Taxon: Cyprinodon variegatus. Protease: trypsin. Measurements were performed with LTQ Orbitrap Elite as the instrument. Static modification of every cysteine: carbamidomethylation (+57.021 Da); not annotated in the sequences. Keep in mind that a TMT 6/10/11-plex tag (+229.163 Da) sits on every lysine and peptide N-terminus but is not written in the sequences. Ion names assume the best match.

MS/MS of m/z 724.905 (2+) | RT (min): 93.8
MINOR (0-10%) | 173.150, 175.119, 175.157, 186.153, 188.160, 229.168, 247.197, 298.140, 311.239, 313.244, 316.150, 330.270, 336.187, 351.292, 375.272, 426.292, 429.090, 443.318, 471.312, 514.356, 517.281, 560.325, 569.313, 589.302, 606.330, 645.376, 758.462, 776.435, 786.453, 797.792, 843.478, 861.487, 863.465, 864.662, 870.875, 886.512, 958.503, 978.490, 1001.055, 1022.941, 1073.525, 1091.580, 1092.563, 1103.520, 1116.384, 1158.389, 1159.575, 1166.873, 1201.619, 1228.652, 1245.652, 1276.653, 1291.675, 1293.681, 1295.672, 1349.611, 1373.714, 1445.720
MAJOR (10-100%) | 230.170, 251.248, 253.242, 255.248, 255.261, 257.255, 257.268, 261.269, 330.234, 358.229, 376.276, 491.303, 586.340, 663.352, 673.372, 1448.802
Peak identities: 376.276: y1 +K; 491.303: y2 +D; 606.330: y3 +N(deam); 663.352: y4 +G; 776.435: y5 +L; 863.465: y6 +S; 978.490: y7 +D; 1091.580: y8 +L; 358.229: b1 +Q; 471.312: b2 +L; 586.340: b3 +D; 673.372: b4 +S; 786.453: b5 +L; 843.478: b6 +G; 958.503: b7 +N(deam); 1073.525: b8 +D; 589.302: y3-NH3; 569.313: b3-NH3; 330.234: a1; 443.318: a2; 645.376: a4; 758.462: a5; 1448.802: precursor; 298.140: internal-LDS-H2O; 316.150: internal-LDS; 230.170: cleaved tag
Top hit: QLDSLGN(deam)DK
P(correct): 99%
Modified residues: deamidation on N7
Theoretical neutral mass: 1447.7924 Da
Explained intensity: 41%
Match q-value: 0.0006
From protein: Keratin 8 (A0A3Q2DAH1)
Position in protein: 175-183
Taxon: Cyprinodon variegatus